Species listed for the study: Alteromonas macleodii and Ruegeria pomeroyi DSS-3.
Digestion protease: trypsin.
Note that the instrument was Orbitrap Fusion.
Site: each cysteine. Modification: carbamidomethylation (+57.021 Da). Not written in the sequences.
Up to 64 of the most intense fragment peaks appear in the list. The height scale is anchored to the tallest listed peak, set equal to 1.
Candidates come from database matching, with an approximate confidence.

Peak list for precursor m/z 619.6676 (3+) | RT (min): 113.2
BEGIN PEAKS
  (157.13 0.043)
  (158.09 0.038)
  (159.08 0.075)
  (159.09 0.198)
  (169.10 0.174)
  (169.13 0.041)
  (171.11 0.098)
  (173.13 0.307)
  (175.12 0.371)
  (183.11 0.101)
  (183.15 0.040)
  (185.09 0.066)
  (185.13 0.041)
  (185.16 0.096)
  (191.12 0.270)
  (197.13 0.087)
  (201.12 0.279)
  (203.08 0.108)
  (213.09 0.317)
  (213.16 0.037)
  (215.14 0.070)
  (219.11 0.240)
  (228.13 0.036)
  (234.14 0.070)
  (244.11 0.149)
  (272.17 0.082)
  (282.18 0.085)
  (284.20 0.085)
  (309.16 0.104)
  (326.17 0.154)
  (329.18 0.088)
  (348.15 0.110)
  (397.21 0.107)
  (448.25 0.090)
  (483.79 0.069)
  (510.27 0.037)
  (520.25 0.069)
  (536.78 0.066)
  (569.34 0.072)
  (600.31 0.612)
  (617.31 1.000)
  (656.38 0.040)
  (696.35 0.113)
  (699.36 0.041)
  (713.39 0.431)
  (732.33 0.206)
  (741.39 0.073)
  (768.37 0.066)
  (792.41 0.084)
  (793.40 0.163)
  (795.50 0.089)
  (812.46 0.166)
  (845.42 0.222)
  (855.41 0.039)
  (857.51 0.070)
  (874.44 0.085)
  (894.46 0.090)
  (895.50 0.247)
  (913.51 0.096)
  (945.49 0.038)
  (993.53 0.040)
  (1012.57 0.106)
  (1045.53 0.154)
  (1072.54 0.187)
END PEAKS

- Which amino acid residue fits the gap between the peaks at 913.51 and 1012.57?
  The interval measures 99.06 and matches valine (V), residue mass 99.07.

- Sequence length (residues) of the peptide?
  Residues: 17.

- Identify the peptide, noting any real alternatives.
  RAGISDIVTVIDPVMDR
Match probability: 0.99

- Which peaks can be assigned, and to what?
  y1-NH3: 158.09
int(PV-CO): 169.13
int(GI): 171.11
int(IS-CO): 173.13
y1: 175.12
int(IS-H2O): 183.11
int(DP-CO): 185.09
int(IV-CO): 185.16
b4-NH3²⁺: 191.12
int(PV): 197.13
int(IS): 201.12
int(DP): 213.09
int(IV): 213.16
y5²⁺: 309.16
int(IDP): 326.17
int(AGIS): 329.18
b9-H2O²⁺: 448.25
y4: 520.25
b6: 600.31
y5: 617.31
b7: 713.39
y6: 732.33
b8: 812.46
y7: 845.42
b9-H2O: 895.50
b9: 913.51
b10: 1012.57
y9: 1045.53

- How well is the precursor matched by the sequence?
  Compared with the calculated m/z (619.6681), the error amounts to -0.9 ppm.

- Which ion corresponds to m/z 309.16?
  The identity of the m/z 309.16 peak is y5²⁺: the last 5 residues (PVMDR), charge 2+.